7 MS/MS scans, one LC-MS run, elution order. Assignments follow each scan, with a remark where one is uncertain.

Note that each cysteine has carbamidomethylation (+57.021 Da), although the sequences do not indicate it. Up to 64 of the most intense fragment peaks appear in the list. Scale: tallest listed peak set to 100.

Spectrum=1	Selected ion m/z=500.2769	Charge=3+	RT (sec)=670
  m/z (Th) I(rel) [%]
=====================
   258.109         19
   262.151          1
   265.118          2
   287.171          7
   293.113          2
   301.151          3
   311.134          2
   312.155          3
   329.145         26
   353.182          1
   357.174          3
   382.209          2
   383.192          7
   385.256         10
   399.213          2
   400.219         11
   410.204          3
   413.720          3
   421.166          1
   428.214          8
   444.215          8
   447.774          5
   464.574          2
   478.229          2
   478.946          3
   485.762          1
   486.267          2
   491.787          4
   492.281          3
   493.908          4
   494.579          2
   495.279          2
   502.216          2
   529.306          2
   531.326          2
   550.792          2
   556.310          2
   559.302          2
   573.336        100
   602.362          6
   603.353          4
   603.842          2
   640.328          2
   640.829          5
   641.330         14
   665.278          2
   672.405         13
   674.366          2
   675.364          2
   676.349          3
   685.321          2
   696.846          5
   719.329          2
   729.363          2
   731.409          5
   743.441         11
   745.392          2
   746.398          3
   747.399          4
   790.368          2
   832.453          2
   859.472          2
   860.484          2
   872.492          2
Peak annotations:
y5 573.336
y5(2+) 287.171
y6 +V 672.405
y7 +A 743.441
y8 +E 872.492
b8(2+) 413.720
y5-NH3 556.310
internal AGE 258.109
internal AGEA 329.145
internal GEAV 357.174
internal NRAG 399.213
Candidates:
1. RANRAGEAVPVTTR via the M+1 peak: 50%
2. another sequence or form: 50%

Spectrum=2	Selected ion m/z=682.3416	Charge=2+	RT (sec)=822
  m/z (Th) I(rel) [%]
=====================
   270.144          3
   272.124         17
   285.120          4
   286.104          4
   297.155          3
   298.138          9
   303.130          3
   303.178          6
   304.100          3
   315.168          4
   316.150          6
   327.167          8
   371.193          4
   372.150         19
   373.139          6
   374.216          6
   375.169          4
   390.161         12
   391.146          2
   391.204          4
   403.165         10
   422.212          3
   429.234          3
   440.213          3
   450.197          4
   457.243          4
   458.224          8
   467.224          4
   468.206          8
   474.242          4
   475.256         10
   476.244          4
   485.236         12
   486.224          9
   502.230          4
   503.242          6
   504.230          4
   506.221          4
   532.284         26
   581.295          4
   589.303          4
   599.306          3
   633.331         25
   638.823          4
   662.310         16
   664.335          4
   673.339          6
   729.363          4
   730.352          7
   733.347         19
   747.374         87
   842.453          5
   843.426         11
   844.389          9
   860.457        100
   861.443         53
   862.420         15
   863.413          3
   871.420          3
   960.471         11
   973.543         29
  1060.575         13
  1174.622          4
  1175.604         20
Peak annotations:
y3 +AGR 303.178
y4 +A 374.216
y6 +GT 532.284
y7 +T 633.331
y8 +N 747.374
y9 +I 860.457
y10 +I 973.543
y11 +S 1060.575
y12 +N[+0.9840] 1175.604
y13(2+) +T 638.823
b4 391.146
b5 +I 504.230
y8-H2O 729.363
y8-NH3 730.352
y9-H2O 842.453
y9-NH3 843.426
b3-H2O 286.104
b4-H2O 373.139
b5-H2O 486.224
b6-H2O 599.306
b9-H2O 871.420
precursor-H2O(2+) 673.339
internal N[+0.9840]SI-H2O 298.138
internal N[+0.9840]SI 316.150
internal N[+0.9840]SII 429.234
Candidates:
1. STN[+0.9840]SIINTGTAAGR: 65%
2. STNSIINTGTAAGR via the M+1 peak: 35%

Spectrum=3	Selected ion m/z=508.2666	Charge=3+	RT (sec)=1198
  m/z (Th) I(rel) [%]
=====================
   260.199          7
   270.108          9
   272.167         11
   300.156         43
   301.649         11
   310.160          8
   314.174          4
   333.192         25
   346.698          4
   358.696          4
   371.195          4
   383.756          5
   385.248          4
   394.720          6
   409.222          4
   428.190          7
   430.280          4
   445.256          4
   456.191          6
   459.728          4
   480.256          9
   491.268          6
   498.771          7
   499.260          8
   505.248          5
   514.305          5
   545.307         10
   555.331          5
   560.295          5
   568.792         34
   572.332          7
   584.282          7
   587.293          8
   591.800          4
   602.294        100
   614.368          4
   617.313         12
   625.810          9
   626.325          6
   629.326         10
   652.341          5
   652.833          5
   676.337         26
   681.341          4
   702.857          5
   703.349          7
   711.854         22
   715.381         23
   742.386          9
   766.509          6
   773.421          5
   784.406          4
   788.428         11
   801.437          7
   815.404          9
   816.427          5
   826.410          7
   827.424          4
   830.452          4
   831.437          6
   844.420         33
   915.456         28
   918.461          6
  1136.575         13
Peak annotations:
y2 +LK 260.199
y9 1136.575
y9(2+) 568.792
y10(2+) +N 625.810
y11(2+) +T 676.337
y12(2+) +A 711.854
y12-H2O(2+) 702.857
y12-NH3(2+) 703.349
Candidates:
1. VATNPEDRFTMLK via the M+1 peak: 80%
2. another sequence or form: 20%

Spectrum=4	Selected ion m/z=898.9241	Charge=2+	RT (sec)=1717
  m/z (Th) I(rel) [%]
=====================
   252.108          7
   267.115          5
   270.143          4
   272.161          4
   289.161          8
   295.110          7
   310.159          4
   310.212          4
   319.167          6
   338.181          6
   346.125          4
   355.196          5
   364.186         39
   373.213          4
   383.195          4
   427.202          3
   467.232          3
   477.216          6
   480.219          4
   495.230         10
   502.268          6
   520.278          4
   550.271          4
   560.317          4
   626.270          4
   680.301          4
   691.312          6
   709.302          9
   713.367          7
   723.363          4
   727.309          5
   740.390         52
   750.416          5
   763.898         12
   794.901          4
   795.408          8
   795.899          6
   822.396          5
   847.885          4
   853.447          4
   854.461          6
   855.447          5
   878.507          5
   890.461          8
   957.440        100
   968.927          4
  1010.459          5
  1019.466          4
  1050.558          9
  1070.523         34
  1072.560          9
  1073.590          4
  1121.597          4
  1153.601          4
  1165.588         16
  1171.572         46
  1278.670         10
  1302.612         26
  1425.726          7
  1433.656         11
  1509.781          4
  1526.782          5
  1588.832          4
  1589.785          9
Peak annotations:
y2 +NR 289.161
y4 +PK[+226.0776] 740.390
y6 +GC 957.440
y7 +L 1070.523
y8 +T 1171.572
y9 +M 1302.612
y10 +M 1433.656
b3 +SLY 364.186
b4 +M 495.230
b5 +M 626.270
b6 +T 727.309
y4-NH3 723.363
b4-H2O 477.216
b6-H2O 709.302
b7-H2O 822.396
a4 467.232
internal YM-CO 267.115
internal TLG 272.161
internal YM 295.110
Candidates:
1. SLYMMTLGCPK[+226.0776]NR: 90%
Source protein: Ribosomal protein uS12 methylthiotransferase RimO (rimO, Q1DC90)

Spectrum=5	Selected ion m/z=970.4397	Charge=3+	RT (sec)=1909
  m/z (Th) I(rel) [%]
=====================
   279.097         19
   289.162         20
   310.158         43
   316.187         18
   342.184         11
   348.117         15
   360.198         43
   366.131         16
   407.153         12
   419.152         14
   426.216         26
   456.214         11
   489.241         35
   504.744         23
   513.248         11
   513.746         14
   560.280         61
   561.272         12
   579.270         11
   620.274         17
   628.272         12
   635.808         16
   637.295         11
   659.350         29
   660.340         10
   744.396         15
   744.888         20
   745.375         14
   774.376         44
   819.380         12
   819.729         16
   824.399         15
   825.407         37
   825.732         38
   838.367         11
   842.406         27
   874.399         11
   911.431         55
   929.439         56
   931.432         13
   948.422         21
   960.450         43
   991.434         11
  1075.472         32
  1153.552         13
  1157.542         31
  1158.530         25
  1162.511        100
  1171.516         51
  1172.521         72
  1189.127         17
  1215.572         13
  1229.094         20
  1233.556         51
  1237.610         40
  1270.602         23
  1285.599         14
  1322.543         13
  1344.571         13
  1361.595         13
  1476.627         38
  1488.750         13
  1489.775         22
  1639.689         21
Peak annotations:
y2 +NR 289.162
y3 +A 360.198
y4 +E 489.241
y5 +A 560.280
y6 +V 659.350
y7 +D 774.376
y8 +W 960.450
y9 +D 1075.472
y10 +S 1162.511
y11 +A 1233.556
y12 +Q 1361.595
y13 +D 1476.627
y14 +Y 1639.689
b2 +AK[+226.0776] 426.216
b3 +S 513.248
b4 +D 628.272
b6 +TL 842.406
b7 +S 929.439
b8(2+) +P 513.746
b9 +M 1157.542
b9(2+) 579.270
b10 +L 1270.602
b10(2+) 635.808
b14(2+) 874.399
y12-NH3 1344.571
b6-H2O 824.399
b7-H2O 911.431
b7-H2O(2+) 456.214
b8-H2O(2+) 504.744
internal YD 279.097
internal PML 342.184
internal YDQ 407.153
internal PMLYD 620.274
Candidates:
1. AK[+226.0776]SDTLSPMLYDQASDWDVAEANR: 85%
2. another sequence or form: 15%
Source protein: Oxidoreductase, aldo/keto reductase family (MXAN_4003, Q1D590)

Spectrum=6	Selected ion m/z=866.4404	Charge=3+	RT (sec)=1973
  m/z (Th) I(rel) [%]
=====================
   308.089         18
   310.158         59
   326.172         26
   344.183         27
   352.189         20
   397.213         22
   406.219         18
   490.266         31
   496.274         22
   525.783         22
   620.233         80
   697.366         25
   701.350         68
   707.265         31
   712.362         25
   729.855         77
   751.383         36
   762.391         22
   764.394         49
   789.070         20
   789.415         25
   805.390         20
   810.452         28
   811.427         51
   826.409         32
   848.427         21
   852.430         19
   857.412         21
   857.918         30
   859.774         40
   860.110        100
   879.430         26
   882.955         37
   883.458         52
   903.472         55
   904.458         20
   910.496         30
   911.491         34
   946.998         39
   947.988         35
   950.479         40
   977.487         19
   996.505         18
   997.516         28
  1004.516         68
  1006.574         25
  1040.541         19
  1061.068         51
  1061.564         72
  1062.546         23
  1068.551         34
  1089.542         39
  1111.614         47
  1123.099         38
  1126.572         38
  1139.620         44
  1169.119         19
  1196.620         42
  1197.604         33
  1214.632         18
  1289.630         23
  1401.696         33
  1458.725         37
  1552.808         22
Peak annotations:
y13(2+) 826.409
y14(2+) +L 882.955
y15(2+) +K 946.998
y16(2+) +D 1004.516
y17(2+) +L 1061.068
y18(2+) +M 1126.572
y18(3+) 751.383
b3 +ETL 344.183
y8-NH3(2+) 525.783
b3-H2O 326.172
precursor-H2O(3+) 859.774
precursor-NH3(3+) 860.110
y14(2+) iso1 883.458
y17(2+) iso1 1061.564
Candidates:
1. ETLMLDKLETPEQSIMEIYRR via the M+2 peak: 90%
Source protein: DNA-directed RNA polymerase subunit beta (rpoB, Q1D7U3)

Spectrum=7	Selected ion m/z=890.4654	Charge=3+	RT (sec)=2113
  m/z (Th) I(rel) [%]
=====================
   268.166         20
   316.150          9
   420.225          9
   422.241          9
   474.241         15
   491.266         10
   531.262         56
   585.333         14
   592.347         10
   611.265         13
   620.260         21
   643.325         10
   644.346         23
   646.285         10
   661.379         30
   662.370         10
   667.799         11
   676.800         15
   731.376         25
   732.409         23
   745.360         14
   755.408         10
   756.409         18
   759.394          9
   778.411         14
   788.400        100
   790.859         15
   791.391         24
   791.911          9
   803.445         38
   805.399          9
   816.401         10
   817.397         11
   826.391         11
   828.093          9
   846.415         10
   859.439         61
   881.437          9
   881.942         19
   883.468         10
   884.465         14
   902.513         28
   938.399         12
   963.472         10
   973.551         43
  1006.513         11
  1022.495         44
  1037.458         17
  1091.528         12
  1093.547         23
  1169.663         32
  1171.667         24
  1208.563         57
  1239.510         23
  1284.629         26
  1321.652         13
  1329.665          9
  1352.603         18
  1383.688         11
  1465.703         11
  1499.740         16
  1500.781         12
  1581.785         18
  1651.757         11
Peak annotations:
y3 +CLK 420.225
y4 +A 491.266
y6 +GL 661.379
y7 +A 732.409
y8 +A 803.445
y9 +V 902.513
y10 +A 973.551
y12 +PV 1169.663
y12(2+) 585.333
b3 +VAP 268.166
b7 592.347
b8 +Y 755.408
b9 +Q 883.468
y4-NH3 474.241
y6-NH3 644.346
precursor-H2O(3+) 884.465
internal PAGPV 422.241
Candidates:
1. VAPAGPVYQSGTLSGN[+0.9840]PVAVAAGLACLK: 70%
2. VAPAGPVYQSGTLSGNPVAVAAGLACLK via the M+1 peak: 10%
3. VAPAGPVYQ[+0.9840]SGTLSGNPVAVAAGLACLK: 5%
4. another sequence or form: 15%
Source protein: Glutamate-1-semialdehyde 2,1-aminomutase (hemL, Q1DFA7)

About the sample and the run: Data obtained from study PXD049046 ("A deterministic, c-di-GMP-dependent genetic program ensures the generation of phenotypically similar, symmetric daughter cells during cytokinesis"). Sampled organism(s): Myxococcus xanthus. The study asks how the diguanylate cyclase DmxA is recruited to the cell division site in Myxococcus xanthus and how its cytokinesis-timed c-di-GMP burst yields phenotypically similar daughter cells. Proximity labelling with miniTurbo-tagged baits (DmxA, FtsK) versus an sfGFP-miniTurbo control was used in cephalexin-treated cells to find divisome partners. Digestion: trypsin. Spectra from Orbitrap Exploris 480, fragmentation method HCD.